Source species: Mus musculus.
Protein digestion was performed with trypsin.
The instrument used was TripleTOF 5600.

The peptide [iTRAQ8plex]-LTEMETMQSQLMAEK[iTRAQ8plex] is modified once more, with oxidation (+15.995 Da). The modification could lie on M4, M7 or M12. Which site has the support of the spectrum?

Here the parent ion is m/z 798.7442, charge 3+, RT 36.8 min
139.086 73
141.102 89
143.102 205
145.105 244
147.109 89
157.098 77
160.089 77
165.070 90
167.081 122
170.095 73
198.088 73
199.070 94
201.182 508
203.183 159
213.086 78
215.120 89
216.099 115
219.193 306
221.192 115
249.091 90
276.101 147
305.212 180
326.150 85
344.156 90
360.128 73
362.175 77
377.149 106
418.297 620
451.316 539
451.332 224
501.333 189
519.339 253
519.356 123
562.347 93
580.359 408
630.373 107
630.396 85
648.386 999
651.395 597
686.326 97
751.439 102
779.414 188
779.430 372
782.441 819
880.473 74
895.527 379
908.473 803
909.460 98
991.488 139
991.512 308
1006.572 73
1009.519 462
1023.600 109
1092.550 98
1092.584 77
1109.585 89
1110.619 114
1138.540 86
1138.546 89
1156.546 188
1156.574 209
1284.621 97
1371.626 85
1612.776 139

Modification at M7 explains b4 at 779.430, b5 at 908.473 and b6 at 1009.519; modification at M4 does not. There is a fit between y4 at 782.441, y5 at 895.527 and b7 at 1156.546 and M7, and none between y4 at 782.441, y5 at 895.527 and b7 at 1156.546 and M12. Result: site M7, [iTRAQ8plex]-LTEMETM[Oxidation]QSQLMAEK[iTRAQ8plex].

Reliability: 99%
Marked peaks: 451.32 y1; 580.36 y2; 651.40 y3; 782.44 y4; 895.53 y5; 1023.60 y6; 1110.62 y7; 418.30 b1; 519.34 b2; 648.39 b3; 779.43 b4; 908.47 b5; 1009.52 b6; 1156.55 b7; 1284.62 b8; 1371.63 b9; 1612.78 b11; 562.35 y2-18; 1006.57 y6-17; 1092.58 y7-18; 501.33 b2-18; 630.37 b3-18; 991.51 b6-18; 1092.55 b7-64; 1138.54 b7-18; 880.47 a5; 198.09 internal-QS-18; 216.10 internal-QS; 249.09 internal-TM[Oxidation]; 276.10 internal-M[Oxidation]Q; 344.16 internal-QSQ; 377.15 internal-TM[Oxidation]Q; 305.21 tag ion